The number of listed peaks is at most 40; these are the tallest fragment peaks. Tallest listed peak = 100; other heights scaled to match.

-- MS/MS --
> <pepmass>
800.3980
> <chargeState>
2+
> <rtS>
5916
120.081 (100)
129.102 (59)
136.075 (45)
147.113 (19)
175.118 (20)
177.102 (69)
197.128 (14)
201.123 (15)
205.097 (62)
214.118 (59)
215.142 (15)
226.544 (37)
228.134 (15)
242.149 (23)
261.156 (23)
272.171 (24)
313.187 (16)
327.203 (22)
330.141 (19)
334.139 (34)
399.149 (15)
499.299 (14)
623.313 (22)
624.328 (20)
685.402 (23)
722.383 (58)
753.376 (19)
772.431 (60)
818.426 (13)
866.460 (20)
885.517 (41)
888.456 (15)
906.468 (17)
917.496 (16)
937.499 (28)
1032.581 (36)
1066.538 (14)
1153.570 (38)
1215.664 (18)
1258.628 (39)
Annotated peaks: 120.08 (imm(F)), 177.10 (a2), 205.10 (b2), 129.10 (y1-18), 136.08 (imm(Y)), 1153.57 (y10), 334.14 (b3), 937.50 (y8), 261.16 (y2), 866.46 (y7), 624.33 (y5), 147.11 (y1), 753.38 (y6), 228.13 (LN internal), 201.12 (LS internal), 1066.54 (y9)
Top hit: GFELSEAIESYLNK - confident, 99%
Theoretical neutral mass: 1598.7828 Da
Error: -0.8 ppm
Cleavages seen: 10 of 13
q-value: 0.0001

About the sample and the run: Sampled organism(s): Fervidobacterium pennivorans DSM 9078. Sample details: strain: DSM 9078; genome: CP003260. The peptides come from proteins digested with trypsin. Spectrometer: Orbitrap Exploris 480.